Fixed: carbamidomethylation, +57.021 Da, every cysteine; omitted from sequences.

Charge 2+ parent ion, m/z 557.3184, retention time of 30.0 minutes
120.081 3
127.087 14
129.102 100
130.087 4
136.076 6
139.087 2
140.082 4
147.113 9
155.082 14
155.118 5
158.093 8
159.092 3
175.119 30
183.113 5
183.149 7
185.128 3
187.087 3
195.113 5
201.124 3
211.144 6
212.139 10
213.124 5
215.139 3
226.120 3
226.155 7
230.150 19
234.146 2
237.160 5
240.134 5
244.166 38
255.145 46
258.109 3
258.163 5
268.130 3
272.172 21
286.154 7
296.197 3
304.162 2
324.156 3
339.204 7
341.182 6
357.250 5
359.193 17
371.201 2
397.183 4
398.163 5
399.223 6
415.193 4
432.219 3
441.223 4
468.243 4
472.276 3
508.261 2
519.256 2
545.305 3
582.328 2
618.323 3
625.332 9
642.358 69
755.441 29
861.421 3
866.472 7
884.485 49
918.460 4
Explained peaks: y1-NH3 (158.093), y1 (175.119), internal LP-CO (183.149), internal LP (211.144), b2-H2O (212.139), b2-NH3 (213.124), b2 (230.150), internal QE (258.109), y2-H2O (286.154), y2 (304.162), internal PIQ (339.204), b3-H2O (341.182), b3 (359.193), y3-NH3 (415.193), y3 (432.219), internal PIQE (468.243), b4 (472.276), y4 (545.305), y5-NH3 (625.332), y5 (642.358), y6 (755.441), y7-H2O (866.472), y7 (884.485)
Suggested sequence: TKELPIQER
Confidence: high
Runners-up: n/a
Precursor error: +2.9 ppm
Cleavages seen: 7 of 8
Protein's organism: Treponema denticola
Neutral mass: 1112.622 Da
Stretches of unproven order: T1-K2

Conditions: Derived from Treponema denticola ATCC 35405. Experimental condition: strain: ATCC 35405. The proteins had been digested by trypsin. Recorded with HCD fragmentation (instrument: Q Exactive).